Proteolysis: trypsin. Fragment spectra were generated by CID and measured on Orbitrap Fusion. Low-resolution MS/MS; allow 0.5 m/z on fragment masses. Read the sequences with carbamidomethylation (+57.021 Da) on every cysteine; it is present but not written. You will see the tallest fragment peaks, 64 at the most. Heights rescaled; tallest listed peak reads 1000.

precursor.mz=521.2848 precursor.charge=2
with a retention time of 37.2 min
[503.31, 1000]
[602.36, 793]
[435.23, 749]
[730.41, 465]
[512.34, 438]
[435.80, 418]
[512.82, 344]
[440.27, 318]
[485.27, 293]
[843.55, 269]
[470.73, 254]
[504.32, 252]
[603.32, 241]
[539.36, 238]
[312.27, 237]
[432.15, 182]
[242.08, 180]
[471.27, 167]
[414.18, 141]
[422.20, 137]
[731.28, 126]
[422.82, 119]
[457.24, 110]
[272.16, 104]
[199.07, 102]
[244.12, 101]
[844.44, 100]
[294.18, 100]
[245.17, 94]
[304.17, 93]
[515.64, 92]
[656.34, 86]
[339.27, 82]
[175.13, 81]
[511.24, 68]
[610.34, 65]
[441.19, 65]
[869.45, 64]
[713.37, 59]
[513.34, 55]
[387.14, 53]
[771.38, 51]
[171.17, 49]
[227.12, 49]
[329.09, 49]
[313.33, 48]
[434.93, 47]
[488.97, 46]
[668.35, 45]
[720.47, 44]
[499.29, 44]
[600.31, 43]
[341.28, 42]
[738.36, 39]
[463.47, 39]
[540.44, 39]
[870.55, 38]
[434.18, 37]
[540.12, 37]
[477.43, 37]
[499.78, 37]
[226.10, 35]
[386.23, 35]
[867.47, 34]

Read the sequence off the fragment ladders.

Neutral precursor mass: 1040.555 Da, from m/z 521.2848 at charge 2+.

The y ions, taken from the C-terminus, build up from water plus a proton (19.018):
y1 175.13: +156.11 = R
y2 304.17: +129.04 = E
y3 432.15: +127.98 = K/Q
y4 503.31: +71.16 = A
y5 602.36: +99.05 = V
y6 730.41: +128.05 = K/Q
y7 843.55: +113.14 = L/I
Spacing between the final y ion and MH+: 198.01 = tentatively P + T, or V + V, order unknown

Here is the b series, read from the N-terminus and starting from a proton (1.007):
b2 199.07: +198.06 = tentatively P + T, or V + V, order unknown
b3 312.27: +113.20 = L/I
b4 440.27: +128.00 = K/Q
b5 539.36: +99.09 = V
b6 610.34: +70.98 = A
b7 738.36: +128.02 = K/Q
b8 867.47: +129.11 = E
Whole peptide (MH+, less water) minus the last b ion: 156.08 = R

Sequence with mass gaps: <gap 198.06>L(K/Q)VA(K/Q)ER. L stands for leucine or isoleucine, which have the same mass.

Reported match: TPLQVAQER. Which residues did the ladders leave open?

Gap 198.06 -> TP (198.100)
Total: 1040.561 Da calculated, 1040.555 Da from the precursor.

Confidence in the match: 99%
Fragment annotation:
m/z 171.17: a2
m/z 175.13: y1
m/z 199.07: b2
m/z 294.18: b3-H2O
m/z 304.17: y2
m/z 312.27: b3
m/z 422.20: b4-H2O or y7(2+)
m/z 432.15: y3
m/z 440.27: b4
m/z 441.19: b4 iso1
m/z 470.73: y8(2+)
m/z 485.27: y4-H2O
m/z 503.31: y4
m/z 504.32: y4 iso1
m/z 512.34: precursor-H2O(2+)
m/z 539.36: b5
m/z 602.36: y5
m/z 603.32: y5 iso1
m/z 610.34: b6
m/z 713.37: y6-NH3
m/z 720.47: b7-H2O
m/z 730.41: y6
m/z 731.28: y6 iso1
m/z 738.36: b7
m/z 843.55: y7
m/z 844.44: y7 iso1
m/z 867.47: b8